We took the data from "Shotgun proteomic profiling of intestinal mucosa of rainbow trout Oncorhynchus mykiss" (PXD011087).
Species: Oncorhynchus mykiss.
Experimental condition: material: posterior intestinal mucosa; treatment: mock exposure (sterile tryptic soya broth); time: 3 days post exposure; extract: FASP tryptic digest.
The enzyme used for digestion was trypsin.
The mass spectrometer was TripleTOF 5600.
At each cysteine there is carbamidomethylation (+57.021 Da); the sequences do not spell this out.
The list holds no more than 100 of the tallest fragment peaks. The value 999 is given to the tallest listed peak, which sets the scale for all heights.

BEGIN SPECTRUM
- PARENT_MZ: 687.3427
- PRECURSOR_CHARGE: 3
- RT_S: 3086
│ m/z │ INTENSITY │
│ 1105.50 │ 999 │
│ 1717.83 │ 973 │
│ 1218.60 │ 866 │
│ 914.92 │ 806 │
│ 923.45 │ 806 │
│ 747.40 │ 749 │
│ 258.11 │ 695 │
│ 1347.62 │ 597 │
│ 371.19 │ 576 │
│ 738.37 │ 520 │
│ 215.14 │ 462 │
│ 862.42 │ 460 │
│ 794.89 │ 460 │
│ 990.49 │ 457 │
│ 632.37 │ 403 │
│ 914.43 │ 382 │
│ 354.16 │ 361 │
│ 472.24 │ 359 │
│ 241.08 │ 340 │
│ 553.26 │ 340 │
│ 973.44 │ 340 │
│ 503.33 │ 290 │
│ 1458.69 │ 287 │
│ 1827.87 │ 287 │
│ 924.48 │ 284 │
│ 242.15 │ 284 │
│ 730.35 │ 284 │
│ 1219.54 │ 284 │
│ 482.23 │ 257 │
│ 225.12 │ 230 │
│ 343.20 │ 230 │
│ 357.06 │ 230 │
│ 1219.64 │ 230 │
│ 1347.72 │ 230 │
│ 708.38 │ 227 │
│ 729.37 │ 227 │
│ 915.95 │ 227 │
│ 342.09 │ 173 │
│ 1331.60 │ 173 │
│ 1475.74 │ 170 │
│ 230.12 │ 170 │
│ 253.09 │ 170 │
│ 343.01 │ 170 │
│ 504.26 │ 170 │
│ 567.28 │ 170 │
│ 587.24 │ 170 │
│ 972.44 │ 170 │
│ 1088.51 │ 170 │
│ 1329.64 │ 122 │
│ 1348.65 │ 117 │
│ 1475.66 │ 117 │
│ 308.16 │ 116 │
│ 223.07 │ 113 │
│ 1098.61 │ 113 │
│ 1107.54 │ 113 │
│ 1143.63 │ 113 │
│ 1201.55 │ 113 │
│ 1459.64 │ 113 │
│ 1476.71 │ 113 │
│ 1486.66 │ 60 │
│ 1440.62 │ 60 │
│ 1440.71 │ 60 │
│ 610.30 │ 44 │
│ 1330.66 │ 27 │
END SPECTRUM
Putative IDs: {"TLQEIQELDQDDESLRK": "99%"}
Monoisotopic mass: 2059.0069 Da; Mass error: -0.3 ppm; Matched intensity: 63%; Bonds covered: 12 of 16; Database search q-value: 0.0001; Precursor neutral mass: 2059.006 Da
Fragment assignments: 215.14 b2, 258.11 internal-QE, 343.20 b3, 472.24 b4, 503.33 y4, 553.26 y9 2+, 632.37 y5, 738.37 y12 2+, 747.40 y6, 794.89 y13 2+, 862.42 y7, 914.43 y15-H2O 2+, 914.92 y15-NH3 2+, 923.45 y15 2+, 973.44 y8-NH3, 990.49 y8, 1088.51 y9-NH3, 1105.50 y9, 1201.55 y10-NH3, 1218.60 y10, 1329.64 y11-H2O, 1347.62 y11, 1458.69 y12-NH3, 1717.83 y14, 1827.87 y15-H2O